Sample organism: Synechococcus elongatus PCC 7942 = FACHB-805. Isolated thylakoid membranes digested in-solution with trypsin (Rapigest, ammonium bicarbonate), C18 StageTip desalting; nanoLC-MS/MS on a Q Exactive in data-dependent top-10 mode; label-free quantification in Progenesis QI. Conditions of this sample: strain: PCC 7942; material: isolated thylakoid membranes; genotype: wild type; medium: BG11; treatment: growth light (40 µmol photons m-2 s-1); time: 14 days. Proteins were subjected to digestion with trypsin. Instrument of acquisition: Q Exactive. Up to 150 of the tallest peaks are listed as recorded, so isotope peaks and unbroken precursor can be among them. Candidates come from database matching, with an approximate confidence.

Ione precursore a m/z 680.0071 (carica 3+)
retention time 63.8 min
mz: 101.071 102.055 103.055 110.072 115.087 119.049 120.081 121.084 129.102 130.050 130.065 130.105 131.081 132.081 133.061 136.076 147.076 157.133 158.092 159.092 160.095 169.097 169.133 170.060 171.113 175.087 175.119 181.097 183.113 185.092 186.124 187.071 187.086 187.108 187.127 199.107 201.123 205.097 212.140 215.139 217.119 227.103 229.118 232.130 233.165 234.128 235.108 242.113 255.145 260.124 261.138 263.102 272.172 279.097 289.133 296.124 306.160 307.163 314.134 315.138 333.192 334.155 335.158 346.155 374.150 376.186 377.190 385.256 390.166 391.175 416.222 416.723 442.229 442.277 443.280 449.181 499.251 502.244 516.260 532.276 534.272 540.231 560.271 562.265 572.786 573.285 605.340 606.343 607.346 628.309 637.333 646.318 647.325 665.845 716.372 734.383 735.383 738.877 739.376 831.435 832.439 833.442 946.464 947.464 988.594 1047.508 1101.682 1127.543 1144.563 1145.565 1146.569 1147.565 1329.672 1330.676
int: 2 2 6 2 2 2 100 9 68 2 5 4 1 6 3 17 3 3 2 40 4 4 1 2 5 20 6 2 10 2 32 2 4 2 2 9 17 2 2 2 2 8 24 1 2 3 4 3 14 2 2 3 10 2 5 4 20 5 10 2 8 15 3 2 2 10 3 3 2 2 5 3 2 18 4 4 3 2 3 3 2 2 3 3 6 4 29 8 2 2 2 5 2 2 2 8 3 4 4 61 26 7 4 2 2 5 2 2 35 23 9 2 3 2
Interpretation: LDFWFGKPTDPEYGLPR
ID confidence: 99%
Lower-ranked matches: none close
PTMs: none; Monoisotopic mass: 2036.9996 Da; Precursor mass error: -0.1 ppm; Bonds covered: 14 of 16; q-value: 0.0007; Specificity: one end was not made by the enzyme
Interpreted peaks: 102.055 immonium E | 120.081 immonium F | 121.084 immonium F isotope | 136.076 immonium Y | 158.092 y1-NH3 | 159.092 immonium W | 160.095 immonium W isotope | 171.113 int GL | 175.119 y1 | 181.097 int PT-H2O | 186.124 int GK | 199.107 int PT | 201.123 a2 | 205.097 int FG | 227.103 int PE | 229.118 b2 | 235.108 int DF-CO | 255.145 y2-NH3 | 263.102 int DF | 272.172 y2 | 296.124 int PTD-H2O | 306.160 int FW-CO | 307.163 int FW-CO isotope | 314.134 int PTD | 315.138 int PTD isotope | 333.192 int FGK | 334.155 int FW | 335.158 int FW isotope | 376.186 b3 | 377.190 b3 isotope | 385.256 y3 | 390.166 int PEY | 391.175 int WFG | 416.222 y7^2 | 416.723 y7^2 isotope | 442.229 int KPTD | 442.277 y4 | 443.280 y4 isotope | 449.181 int DFW | 534.272 a4 | 540.231 int PTDPE | 560.271 int PEYGL | 562.265 b4 | 572.786 y10^2 | 573.285 y10^2 isotope | 605.340 y5 | 606.343 y5 isotope | 607.346 y5 2nd isotope | 716.372 y6-H2O | 734.383 y6 | 735.383 y6 isotope | 738.877 y13^2 | 739.376 y13^2 isotope | 831.435 y7 | 832.439 y7 isotope | 833.442 y7 2nd isotope | 946.464 y8 | 947.464 y8 isotope | 1047.508 y9 | 1127.543 y10-NH3 | 1144.563 y10 | 1145.565 y10 isotope | 1146.569 y10 2nd isotope | 1147.565 y10 3rd isotope | 1329.672 y12 | 1330.676 y12 isotope